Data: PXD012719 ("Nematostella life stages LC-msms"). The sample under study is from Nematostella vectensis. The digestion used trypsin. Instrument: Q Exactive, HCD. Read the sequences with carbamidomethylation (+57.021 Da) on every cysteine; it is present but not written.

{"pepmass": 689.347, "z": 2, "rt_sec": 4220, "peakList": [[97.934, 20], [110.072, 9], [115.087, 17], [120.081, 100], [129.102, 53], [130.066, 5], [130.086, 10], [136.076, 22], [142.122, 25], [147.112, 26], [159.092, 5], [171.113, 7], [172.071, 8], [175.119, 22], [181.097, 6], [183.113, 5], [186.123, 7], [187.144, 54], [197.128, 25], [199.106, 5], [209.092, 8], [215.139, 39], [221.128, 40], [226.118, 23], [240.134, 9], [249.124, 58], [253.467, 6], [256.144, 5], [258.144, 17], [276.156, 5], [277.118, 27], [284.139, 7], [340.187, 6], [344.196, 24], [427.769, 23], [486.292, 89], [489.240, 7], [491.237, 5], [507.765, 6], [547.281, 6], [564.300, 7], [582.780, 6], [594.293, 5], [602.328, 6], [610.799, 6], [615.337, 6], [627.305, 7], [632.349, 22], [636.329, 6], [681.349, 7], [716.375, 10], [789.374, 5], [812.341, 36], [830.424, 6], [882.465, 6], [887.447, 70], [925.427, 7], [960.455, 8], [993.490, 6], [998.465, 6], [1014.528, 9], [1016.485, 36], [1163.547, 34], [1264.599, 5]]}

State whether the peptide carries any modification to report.
No modification to report.

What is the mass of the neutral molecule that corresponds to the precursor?
1376.679 Da, found by subtracting 1.00728 from the m/z and multiplying the difference by 2.

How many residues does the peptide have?
12 amino acid residues.

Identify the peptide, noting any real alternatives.
ITFEGNTEPLEK (0.99)

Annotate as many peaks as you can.
120.08,immonium F
129.10,y1-H2O+
130.09,y1-NH3+
147.11,y1+
172.07,int GN
187.14,a2+
197.13,b2-H2O+
215.14,b2+
221.13,int TF-CO
249.12,int TF
258.14,y2-H2O+
276.16,y2+
277.12,int FE
340.19,int EPL
344.20,b3-H2O+
486.29,y4+
615.34,y5+
716.38,y6+
830.42,y7+
887.45,y8+
998.47,y9-H2O+
1016.49,y9+
1163.55,y10+
1264.60,y11+

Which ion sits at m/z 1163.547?
m/z 1163.547 = y10+; the last 10 residues (FEGNTEPLEK), charge 1+.

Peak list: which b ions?
b2.

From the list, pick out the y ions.
y1, y2, y4, y5, y6, y7, y8, y9, y10 and y11.

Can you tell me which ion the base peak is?
m/z: 120.081 | Ion: immonium F | Description: the immonium ion of phenylalanine